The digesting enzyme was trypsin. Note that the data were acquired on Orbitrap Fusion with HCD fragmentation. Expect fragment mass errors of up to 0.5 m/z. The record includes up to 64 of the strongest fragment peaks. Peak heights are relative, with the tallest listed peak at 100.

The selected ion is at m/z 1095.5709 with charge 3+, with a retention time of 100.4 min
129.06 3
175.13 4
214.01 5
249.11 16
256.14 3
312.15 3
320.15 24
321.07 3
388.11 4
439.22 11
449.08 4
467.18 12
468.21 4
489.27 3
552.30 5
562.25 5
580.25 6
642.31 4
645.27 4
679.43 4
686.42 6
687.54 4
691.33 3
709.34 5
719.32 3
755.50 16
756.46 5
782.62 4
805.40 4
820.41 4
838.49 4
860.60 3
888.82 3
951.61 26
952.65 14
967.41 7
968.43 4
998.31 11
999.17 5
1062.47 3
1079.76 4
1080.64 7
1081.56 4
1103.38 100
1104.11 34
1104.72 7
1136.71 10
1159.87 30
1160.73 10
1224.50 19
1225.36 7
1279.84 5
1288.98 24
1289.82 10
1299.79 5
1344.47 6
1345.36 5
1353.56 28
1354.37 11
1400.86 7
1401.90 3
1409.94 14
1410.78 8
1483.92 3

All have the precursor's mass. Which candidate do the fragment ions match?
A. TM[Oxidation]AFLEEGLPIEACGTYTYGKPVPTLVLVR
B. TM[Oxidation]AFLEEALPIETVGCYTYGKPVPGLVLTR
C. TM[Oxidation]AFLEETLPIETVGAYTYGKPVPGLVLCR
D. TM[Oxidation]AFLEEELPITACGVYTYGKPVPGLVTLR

It's D: TM[Oxidation]AFLEEELPITACGVYTYGKPVPGLVTLR. Match counts for b and y ions: 12 for A, 18 for B, 12 for C and 24 for D.

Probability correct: 99%
Peak identities:
175.13  y1
755.50  y7
951.61  y9
1079.76  y10
1136.71  y11
1299.79  y12
1400.86  y13
782.62  y14++
860.60  y16++
998.31  y19++
1159.87  y22++
1224.50  y23++
1288.98  y24++
1353.56  y25++
1409.94  y26++
249.11  b2
320.15  b3
467.18  b4
580.25  b5
709.34  b6
838.49  b7
967.41  b8
1080.64  b9
1279.84  y24-H2O++
562.25  b5-H2O
691.33  b6-H2O
820.41  b7-H2O
1062.47  b9-H2O
439.22  a4
552.30  a5
1103.38  y21++ or b20++
468.21  b4 isotope
756.46  y7 isotope
952.65  y9 isotope
968.43  b8 isotope
1081.56  b9 isotope
1401.90  y13 isotope